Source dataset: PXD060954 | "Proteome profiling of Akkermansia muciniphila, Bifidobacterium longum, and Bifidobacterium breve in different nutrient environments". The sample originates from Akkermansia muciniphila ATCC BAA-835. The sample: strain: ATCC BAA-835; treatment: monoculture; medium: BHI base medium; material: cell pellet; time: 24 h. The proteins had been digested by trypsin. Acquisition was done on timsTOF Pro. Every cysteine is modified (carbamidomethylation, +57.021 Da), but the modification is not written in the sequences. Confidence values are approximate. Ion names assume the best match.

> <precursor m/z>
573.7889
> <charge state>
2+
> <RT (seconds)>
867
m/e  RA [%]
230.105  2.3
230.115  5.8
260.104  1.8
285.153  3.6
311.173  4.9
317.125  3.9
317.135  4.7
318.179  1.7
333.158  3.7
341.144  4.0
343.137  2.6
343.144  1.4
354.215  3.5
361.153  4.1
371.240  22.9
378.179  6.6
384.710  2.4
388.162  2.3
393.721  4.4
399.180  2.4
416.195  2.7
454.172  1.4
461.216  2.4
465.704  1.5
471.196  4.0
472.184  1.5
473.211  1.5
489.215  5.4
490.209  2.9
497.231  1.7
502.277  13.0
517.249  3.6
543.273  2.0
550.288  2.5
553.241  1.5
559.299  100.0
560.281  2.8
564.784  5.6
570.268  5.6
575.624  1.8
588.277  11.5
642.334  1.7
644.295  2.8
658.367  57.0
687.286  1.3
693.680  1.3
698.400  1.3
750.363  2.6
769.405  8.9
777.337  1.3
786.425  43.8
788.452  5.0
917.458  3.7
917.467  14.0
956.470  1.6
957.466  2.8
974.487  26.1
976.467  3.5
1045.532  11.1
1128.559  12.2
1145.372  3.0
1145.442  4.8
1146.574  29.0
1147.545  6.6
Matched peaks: 371.240 = y3 +PVR; 502.277 = y4 +M; 559.299 = y5 +G; 658.367 = y6 +V; 786.425 = y7 +Q; 393.721 = y7(2+); 917.467 = y8 +M; 974.487 = y9 +G; 1045.532 = y10 +A; 230.115 = b3 +TAG; 361.153 = b4 +M; 489.215 = b5 +Q; 588.277 = b6 +V; 354.215 = y3-17; 769.405 = y7-17; 957.466 = y9-17; 343.144 = b4-18; 471.196 = b5-18; 472.184 = b5-17; 570.268 = b6-18; 333.158 = a4; 461.216 = a5; 560.281 = a6; 564.784 = parent-18(2+); 1146.574 = parent; 260.104 = MQ internal; 285.153 = QVG internal; 317.125 = GMQ internal; 388.162 = AGMQ internal; 416.195 = GMQV internal
Possible identities:
1. TAGMQVGMPVR (confidence 0.99)
Modified residues: none | Elemental formula: C47H83N15O14S2 | Calculated mass: 1145.5685 Da | Explained intensity: 79% | Bonds covered: 8 of 10 | Measured neutral mass: 1145.563 Da